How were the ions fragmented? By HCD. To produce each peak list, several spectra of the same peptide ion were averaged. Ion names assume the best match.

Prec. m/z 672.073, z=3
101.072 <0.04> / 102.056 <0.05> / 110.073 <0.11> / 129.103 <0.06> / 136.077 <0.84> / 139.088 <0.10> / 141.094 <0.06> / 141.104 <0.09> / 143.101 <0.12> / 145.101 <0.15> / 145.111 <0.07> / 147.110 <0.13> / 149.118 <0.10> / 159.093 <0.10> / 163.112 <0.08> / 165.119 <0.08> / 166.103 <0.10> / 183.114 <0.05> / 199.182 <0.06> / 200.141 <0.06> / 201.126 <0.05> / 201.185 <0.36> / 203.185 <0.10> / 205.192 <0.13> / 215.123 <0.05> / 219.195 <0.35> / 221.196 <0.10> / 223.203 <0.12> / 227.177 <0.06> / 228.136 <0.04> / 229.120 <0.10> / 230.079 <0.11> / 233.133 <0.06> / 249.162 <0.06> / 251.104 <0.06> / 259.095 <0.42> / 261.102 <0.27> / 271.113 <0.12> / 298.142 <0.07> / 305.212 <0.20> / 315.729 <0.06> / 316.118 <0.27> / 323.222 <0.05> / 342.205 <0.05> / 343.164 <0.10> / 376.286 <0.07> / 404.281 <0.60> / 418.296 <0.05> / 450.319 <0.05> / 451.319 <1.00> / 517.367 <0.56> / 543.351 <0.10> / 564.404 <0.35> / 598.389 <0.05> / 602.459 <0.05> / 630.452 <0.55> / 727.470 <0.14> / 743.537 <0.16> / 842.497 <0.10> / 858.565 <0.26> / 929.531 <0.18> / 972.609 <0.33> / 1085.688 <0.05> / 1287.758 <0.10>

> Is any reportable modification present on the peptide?
Yes, the peptide carries an iTRAQ 8-plex tag on the N-terminus and an iTRAQ 8-plex tag on K12.

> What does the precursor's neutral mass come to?
First m/z − 1.00728, then × 3: 2013.197 Da.

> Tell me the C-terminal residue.
That is lysine (K).

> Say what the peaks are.
y_1 = 451.319 | imm. Y = 136.077 | b_1 = 404.281 | b_2 = 517.367 | b_3 = 630.452 | y_2 = 564.404 | b_6 = 972.609 | b_5 = 858.565 | intact tag = 305.212 | y_5 = 929.531 | b_4 = 743.537 | y_3 = 727.470 | int(DN) = 230.079 | y_4 = 842.497 | int(LDN) = 343.164 | int(LD) = 229.120 | b_9 = 1287.758 | a_1 = 376.286 | int(LL) = 227.177 | int(LL-CO) = 199.182 | int(NL-CO) = 200.141 | int(LLD) = 342.205 | int(LS-H2O) = 183.114 | a_3 = 602.459 | int(LS) = 201.126 | b_7 = 1085.688 | int(NL) = 228.136

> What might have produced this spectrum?
* (+304.21)-VLLLDNLSDYIK(+304.21) (prob. 99%)

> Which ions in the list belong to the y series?
y1, y2, y3, y4 and y5.